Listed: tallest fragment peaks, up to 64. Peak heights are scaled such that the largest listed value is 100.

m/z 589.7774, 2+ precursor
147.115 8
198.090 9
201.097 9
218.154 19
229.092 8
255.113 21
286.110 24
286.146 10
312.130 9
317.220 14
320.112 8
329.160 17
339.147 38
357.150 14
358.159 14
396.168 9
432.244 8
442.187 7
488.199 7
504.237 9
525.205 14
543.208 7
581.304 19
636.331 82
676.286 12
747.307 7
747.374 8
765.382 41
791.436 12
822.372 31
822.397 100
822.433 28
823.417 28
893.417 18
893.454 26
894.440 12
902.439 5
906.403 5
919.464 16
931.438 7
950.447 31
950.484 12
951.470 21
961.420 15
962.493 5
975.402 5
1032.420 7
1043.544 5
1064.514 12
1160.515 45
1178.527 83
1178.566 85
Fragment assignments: y1 at 147.12 | a4 at 201.10 | y2 at 218.15 | b4 at 229.09 | b5 at 286.11 | y3 at 317.22 | b6-18 at 339.15 | b6 at 357.15 | b7-18 at 396.17 | y4 at 432.24 | y11^2+ at 504.24 | b8-18 at 525.21 | b8 at 543.21 | y6 at 636.33 | b10 at 747.31 | y7-18 at 747.37 | y7 at 765.38 | y8 at 822.40 | y9 at 893.45 | y10 at 950.45 | b12 at 961.42 | b13 at 1032.42 | y12 at 1064.51
Suggested sequence: GGGGGAGEGFDVAK
Reliability: 0.99
Modified residues: none; Formula: C49H75N15O19; Monoisotopic mass: 1177.5364 Da; Share of listed intensity explained: 48%; Bond coverage: 11 of 13; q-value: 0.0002; From protein: Developmentally-regulated GTP-binding protein 1 (D915_009647, A0A4E0QVC3); Residues: 33-46; Measured neutral mass: 1177.540 Da; Residues the ladder does not order: G9-F10

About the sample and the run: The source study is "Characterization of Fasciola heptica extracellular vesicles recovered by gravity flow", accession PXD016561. Species of origin: Fasciola hepatica. The study characterises the protein cargo of extracellular vesicles released in vitro by adult Fasciola hepatica and isolated by a gravity flow dialysis method, comparing it with vesicles from differential centrifugation, and tests their immunomodulatory effects on murine dendritic cells. The deposited data are a shotgun proteomics identification of the gravity-flow vesicles. Conditions of this sample: material: extracellular vesicles from excretory-secretory products; time: adult stage, 5 h culture; extract: gravity flow dialysis isolation. Digestion was done with trypsin.